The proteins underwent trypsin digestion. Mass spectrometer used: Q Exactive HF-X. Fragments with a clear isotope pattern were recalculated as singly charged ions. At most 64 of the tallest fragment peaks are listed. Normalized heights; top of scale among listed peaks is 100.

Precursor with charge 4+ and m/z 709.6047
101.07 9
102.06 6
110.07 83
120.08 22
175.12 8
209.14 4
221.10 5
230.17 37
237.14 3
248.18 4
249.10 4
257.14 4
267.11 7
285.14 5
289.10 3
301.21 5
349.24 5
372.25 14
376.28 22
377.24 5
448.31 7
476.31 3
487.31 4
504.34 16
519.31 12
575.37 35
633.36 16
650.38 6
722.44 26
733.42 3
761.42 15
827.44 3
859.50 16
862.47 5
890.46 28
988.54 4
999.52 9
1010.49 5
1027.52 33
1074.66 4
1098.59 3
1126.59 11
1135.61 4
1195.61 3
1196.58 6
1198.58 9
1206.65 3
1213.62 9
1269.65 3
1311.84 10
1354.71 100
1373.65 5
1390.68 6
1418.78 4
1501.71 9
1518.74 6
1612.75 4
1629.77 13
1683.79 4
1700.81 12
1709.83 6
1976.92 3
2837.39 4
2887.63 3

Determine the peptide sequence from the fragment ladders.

Neutral precursor mass: 2834.390 Da, from m/z 709.6047 at charge 4+.

y series, reading in from the C-terminus, initial value water plus a proton (19.018):
y1 376.28: +357.26 = K(+229.16)
y2 504.34: +128.06 = Q
y3 575.37: +71.03 = A
y4 722.44: +147.07 = F
y5 859.50: +137.06 = H
y6 988.54: +129.04 = E
y7 1135.61: +147.07 = F
y8 1206.65: +71.04 = A
y ion 1709.83: +503.18 = a gap that this step does not resolve
Spacing between the final y ion and MH+: 1125.57 = a gap that this step does not resolve

From a start of one proton (1.007), the b ions read from the N-terminal end:
b1 301.21: +300.20 = A with the terminal +229.16
b2 372.25: +71.04 = A
b3 519.31: +147.06 = F
b4 633.36: +114.05 = N
b5 761.42: +128.06 = Q
b6 890.46: +129.04 = E
b7 1027.52: +137.06 = H
b8 1126.59: +99.07 = V
b9 1213.62: +87.03 = S
b10 1373.65: +160.03 = C(+57.02)
b11 1501.71: +128.06 = Q
b12 1629.77: +128.06 = Q
b13 1700.81: +71.04 = A
b15 1976.92: +276.11 = a gap that could be E + F

Record: peptide [TMT6plex]-AAFNQEHVSC[Carbamidomethyl]QQAFEHFAQK[TMT6plex], matched; mass 2834.396 Da, calculated.

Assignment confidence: very strong
Interpreted peaks: 101.07 imm. Q, 102.06 imm. E, 110.07 imm. H, 120.08 imm. F, 209.14 int(HV-CO), 230.17 cleaved tag, 237.14 int(HV), 249.10 int(EH-H2O), 257.14 int(HF-CO), 267.11 int(EH), 285.14 int(HF), 289.10 int(C[Carbamidomethyl]Q), 301.21 b(1), 372.25 b(2), 376.28 y(1), 487.31 y(2)-NH3, 504.34 y(2), 519.31 b(3), 575.37 y(3), 633.36 b(4), 722.44 y(4), 733.42 a(5), 761.42 b(5), 859.50 y(5), 862.47 a(6), 890.46 b(6), 988.54 y(6), 999.52 a(7), 1010.49 b(7)-NH3, 1027.52 b(7), 1098.59 a(8), 1126.59 b(8), 1135.61 y(7), 1195.61 b(9)-H2O, 1206.65 y(8), 1213.62 b(9), 1373.65 b(10), 1501.71 b(11), 1612.75 b(12)-NH3, 1629.77 b(12), 1683.79 b(13)-NH3, 1700.81 b(13), 1709.83 y(12), 1976.92 b(15)